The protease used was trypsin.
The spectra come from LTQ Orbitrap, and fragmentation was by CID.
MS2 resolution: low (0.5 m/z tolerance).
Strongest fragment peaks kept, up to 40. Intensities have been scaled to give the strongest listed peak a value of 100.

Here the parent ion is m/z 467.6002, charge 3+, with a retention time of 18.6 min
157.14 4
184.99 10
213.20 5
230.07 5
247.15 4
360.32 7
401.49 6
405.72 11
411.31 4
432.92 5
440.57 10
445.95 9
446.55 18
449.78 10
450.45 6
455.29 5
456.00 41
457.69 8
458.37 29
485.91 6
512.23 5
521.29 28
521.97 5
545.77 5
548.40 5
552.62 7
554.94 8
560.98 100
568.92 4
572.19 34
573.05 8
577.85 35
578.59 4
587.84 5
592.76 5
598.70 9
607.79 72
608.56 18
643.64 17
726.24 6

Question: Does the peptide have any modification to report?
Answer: Yes, namely a SILAC label on K2, oxidation on M11 and a SILAC label on K12.

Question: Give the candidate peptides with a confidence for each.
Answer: NK(+4)IAGYTTHLM(ox)K(+4) - very high, 98%

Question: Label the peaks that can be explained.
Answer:
- b2-NH3, 230.07
- b2, 247.15
- b3, 360.32
- y3, 411.31
- y7++, 457.69
- y8++, 485.91
- y9++, 521.29
- y4, 548.40
- y10++, 577.85
- y11++, 643.64

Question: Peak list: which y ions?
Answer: y3, y4, y7, y8, y9, y10 and y11.

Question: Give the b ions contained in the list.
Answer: b2 and b3.

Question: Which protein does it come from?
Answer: Small ribosomal subunit protein eS17B (RPS17B, P14127), residues 48 to 59; the same sequence is also encoded elsewhere (other genes: 1).

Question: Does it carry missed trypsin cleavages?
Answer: No.